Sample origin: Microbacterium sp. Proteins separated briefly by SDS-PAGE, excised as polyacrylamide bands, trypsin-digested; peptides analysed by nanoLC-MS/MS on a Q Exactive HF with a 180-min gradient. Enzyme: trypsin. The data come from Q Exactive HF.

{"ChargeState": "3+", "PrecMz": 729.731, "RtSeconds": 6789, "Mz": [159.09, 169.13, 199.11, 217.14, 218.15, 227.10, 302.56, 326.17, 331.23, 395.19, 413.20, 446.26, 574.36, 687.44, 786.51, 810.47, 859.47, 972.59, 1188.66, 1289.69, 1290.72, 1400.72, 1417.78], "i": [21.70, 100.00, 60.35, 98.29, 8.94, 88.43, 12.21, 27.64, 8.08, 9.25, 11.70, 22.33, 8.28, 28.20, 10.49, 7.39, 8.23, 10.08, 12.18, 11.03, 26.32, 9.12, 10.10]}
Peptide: IMPEVSLQTSEWVLKDLAK (prob. 0.99)
Mods: none
Backbone bonds with an ion: 10 of 18
Stretches of unproven order: I1-L7, S10-E11, A18-K19
Fragment assignments:
- y2, 218.15
- y3, 331.23
- y4, 446.26
- y5, 574.36
- y6, 687.44
- y7, 786.51
- y8, 972.59
- y10, 1188.66
- y11, 1289.69
- y12, 1417.78
- y12-NH3, 1400.72
- a2, 217.14
- PE-CO internal, 199.11
- PE internal, 227.10
- PEV internal, 326.17
- PEVS internal, 413.20
- W immonium, 159.09